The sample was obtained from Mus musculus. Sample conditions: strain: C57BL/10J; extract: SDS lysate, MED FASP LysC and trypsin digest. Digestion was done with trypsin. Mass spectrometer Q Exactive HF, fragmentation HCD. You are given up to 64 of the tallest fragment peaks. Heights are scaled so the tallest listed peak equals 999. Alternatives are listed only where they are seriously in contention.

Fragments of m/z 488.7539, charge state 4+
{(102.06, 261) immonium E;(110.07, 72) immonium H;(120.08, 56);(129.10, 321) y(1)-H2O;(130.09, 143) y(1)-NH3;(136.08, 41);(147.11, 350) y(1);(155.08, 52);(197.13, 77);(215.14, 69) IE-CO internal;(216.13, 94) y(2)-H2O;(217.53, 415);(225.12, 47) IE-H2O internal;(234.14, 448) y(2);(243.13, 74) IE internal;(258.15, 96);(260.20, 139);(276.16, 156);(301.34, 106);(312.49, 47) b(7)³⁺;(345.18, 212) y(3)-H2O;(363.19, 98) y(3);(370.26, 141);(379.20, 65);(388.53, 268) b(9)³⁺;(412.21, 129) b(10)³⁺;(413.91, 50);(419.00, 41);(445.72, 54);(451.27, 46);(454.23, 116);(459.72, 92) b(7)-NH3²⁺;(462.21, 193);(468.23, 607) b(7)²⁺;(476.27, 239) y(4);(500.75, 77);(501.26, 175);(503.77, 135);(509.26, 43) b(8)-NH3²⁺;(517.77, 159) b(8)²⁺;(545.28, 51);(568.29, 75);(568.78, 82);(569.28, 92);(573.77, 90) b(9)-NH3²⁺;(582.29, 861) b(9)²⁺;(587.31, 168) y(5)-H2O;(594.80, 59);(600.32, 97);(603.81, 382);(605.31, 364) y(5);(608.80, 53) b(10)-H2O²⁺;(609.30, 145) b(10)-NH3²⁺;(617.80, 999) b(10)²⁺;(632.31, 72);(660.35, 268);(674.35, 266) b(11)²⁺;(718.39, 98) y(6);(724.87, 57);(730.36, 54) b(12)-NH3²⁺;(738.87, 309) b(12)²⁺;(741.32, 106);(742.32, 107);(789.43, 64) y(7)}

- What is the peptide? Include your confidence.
  NNERRQHVEAIELESK
Confidence: 99%
Alternative assignments: n/a

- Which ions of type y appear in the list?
  y1, y2, y3, y4, y5, y6 and y7.